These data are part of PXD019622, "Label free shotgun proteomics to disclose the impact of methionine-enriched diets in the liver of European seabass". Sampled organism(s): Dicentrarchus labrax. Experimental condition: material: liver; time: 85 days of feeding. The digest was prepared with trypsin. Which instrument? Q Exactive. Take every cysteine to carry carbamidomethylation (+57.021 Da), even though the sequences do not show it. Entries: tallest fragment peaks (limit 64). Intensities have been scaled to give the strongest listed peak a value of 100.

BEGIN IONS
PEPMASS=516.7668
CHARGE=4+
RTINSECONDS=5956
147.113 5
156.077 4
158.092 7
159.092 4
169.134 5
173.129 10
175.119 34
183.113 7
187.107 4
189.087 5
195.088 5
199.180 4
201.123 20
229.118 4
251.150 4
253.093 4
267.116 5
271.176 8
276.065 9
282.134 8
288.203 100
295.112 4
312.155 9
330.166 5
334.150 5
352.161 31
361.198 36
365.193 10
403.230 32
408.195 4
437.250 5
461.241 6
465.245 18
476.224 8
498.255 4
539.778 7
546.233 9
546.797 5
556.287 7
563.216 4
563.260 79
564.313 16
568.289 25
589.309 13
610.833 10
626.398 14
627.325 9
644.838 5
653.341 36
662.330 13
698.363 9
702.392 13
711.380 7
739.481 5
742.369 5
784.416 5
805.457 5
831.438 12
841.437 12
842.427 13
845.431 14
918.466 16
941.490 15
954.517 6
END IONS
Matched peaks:
- y1 +R, 175.119
- y2 +L, 288.203
- y3 +D, 403.230
- y4 +C, 563.260
- y4^2, 282.134
- y5 +V, 662.330
- b3 +VDH, 352.161
- b4 +L, 465.245
- b5 +V, 564.313
- b6 +F, 711.380
- b7 +M, 842.427
- b8 +V, 941.490
- b9^2 +H, 539.778
- b10^2 +G, 568.289
- b12^2 +IG, 653.341
- y1-NH3, 158.092
- y2-NH3, 271.176
- y4-NH3, 546.233
- b3-H2O, 334.150
- a2, 187.107
- a4, 437.250
- int. HG, 195.088
- int. DL-CO, 201.123
- int. DL, 229.118
- int. HL, 251.150
- int. DH, 253.093
- int. CD, 276.065
- int. HGIG, 365.193
Call: VDHLVFMVHGIGPVCDLR (near certain, 99%)
PTMs: only the fixed ones
Precursor error: -3.1 ppm
Protein match: SEC23 interacting protein (sec23ip, A0A8C4E8B8)
Taxon: Dicentrarchus labrax
Neutral mass: 2063.038 Da
Residues whose order the peaks leave open: V1-H3, I11-G12